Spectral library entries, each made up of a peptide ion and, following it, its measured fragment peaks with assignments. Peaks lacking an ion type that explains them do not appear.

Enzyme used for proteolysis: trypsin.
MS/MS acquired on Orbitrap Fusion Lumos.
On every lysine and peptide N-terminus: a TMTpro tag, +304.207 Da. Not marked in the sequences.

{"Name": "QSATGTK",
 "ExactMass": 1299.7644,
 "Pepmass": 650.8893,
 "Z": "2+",
 "ions": [[305.21, 32, "tag ion"], [405.28, 18, "a1"], [433.27, 100, "b1"], [451.32, 52, "y1"], [492.31, 8, "a2"], [502.30, 4, "b2-H2O"], [520.31, 44, "b2"], [552.37, 22, "y2"], [563.35, 18, "a3"], [573.33, 6, "b3-H2O"], [591.34, 50, "b3"], [609.39, 61, "y3"], [641.88, 27, "precursor-H2O++"], [664.40, 7, "a4"], [692.39, 47, "b4"], [710.44, 71, "y4"], [749.41, 25, "b5"], [781.48, 30, "y5"], [822.47, 7, "a6"], [832.45, 5, "b6-H2O"], [850.46, 31, "b6"], [868.51, 84, "y6"]]}
Confidence in the match: very high, 99%

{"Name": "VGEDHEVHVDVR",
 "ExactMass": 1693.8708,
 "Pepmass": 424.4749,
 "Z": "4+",
 "ions": [[110.07, 54, "H immonium"], [175.12, 13, "y1"], [215.10, 2, "internal-VD"], [225.10, 5, "internal-DH-CO"], [237.13, 4, "internal-VH"], [253.09, 9, "internal-DH"], [257.16, 5, "y2-NH3"], [267.11, 7, "internal-HE"], [274.19, 100, "y2"], [305.21, 30, "tag ion"], [313.17, 10, "y5++"], [330.84, 5, "y8+++"], [352.16, 5, "internal-HVD"], [366.18, 6, "internal-HEV"], [369.18, 5, "y9+++"], [376.29, 9, "a1"], [382.14, 10, "internal-EDH"], [389.21, 29, "y3"], [404.28, 17, "b1"], [421.72, 23, "b5++"], [461.30, 24, "b2"], [477.23, 6, "b6-H2O++"], [486.24, 37, "b6++"], [488.28, 18, "y4"], [495.76, 6, "y8++"], [503.24, 2, "internal-HEVH"], [535.78, 11, "b7++"], [553.27, 4, "y9++"], [562.35, 3, "a3"], [590.35, 8, "b3"], [604.30, 3, "b8++"], [625.34, 21, "y5"], [637.30, 2, "y11-H2O++"], [646.30, 7, "y11++"], [705.37, 26, "b4"], [724.41, 19, "y6"], [835.44, 1, "y7-H2O"], [842.43, 1, "b5"], [853.45, 14, "y7"], [971.48, 2, "b6"], [1070.54, 3, "b7"]]}
Confidence in the match: very high, 99%

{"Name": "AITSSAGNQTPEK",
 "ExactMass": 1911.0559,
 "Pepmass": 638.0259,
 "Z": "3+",
 "ions": [[199.11, 4, "internal-TP"], [212.10, 2, "internal-QT-H2O"], [230.11, 2, "internal-QT"], [243.11, 4, "internal-NQ"], [305.21, 5, "tag ion"], [330.21, 4, "y3-H2O++"], [339.21, 22, "y3++"], [376.25, 16, "b1"], [451.32, 30, "y1"], [461.34, 2, "a2"], [489.34, 22, "b2"], [562.35, 3, "y2-H2O"], [572.37, 4, "b3-H2O"], [580.36, 19, "y2"], [590.38, 15, "b3"], [609.82, 5, "y9-NH3++"], [659.41, 8, "b4-H2O"], [677.41, 100, "b4"], [736.45, 3, "a5"], [746.44, 12, "b5-H2O"], [764.45, 14, "b5"], [778.46, 10, "y4"], [817.47, 6, "b6-H2O"], [835.48, 11, "b6"], [874.49, 1, "b7-H2O"], [889.50, 1, "y5-NH3"], [892.50, 17, "b7"], [1006.55, 8, "b8"], [1134.61, 2, "b9"], [1235.66, 1, "b10"]]}
Confidence in the match: very high, 99%

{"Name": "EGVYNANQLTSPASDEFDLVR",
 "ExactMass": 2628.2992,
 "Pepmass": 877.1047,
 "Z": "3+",
 "ions": [[136.08, 22, "Y immonium"], [305.21, 22, "tag ion"], [387.27, 27, "y3"], [434.26, 22, "b1"], [562.35, 16, "a3"], [574.78, 17, "y10++"], [590.35, 100, "b3"], [649.36, 13, "y5"], [753.41, 52, "b4"], [778.41, 24, "y6"], [867.45, 49, "b5"], [938.49, 41, "b6"], [980.47, 22, "y8"], [1051.50, 20, "y9"], [1052.53, 32, "b7"], [1148.56, 85, "y10"], [1180.60, 18, "b8"], [1235.58, 52, "y11"], [1336.63, 68, "y12"], [1449.72, 18, "y13"]]}
Confidence in the match: very high, 99%

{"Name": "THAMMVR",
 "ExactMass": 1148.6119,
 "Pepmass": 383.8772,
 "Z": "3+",
 "ions": [[110.07, 84, "H immonium"], [158.09, 15, "y1-NH3"], [175.12, 28, "y1"], [257.16, 11, "y2-NH3"], [272.16, 50, "b2++"], [305.21, 22, "tag ion"], [307.68, 10, "b3++"], [372.69, 19, "y6++"], [378.27, 20, "a1"], [388.20, 12, "y3-NH3"], [405.23, 28, "y3"], [406.26, 98, "b1"], [536.27, 74, "y4"], [543.32, 8, "b2"], [607.30, 100, "y5"], [744.36, 14, "y6"]]}
Confidence in the match: very high, 99%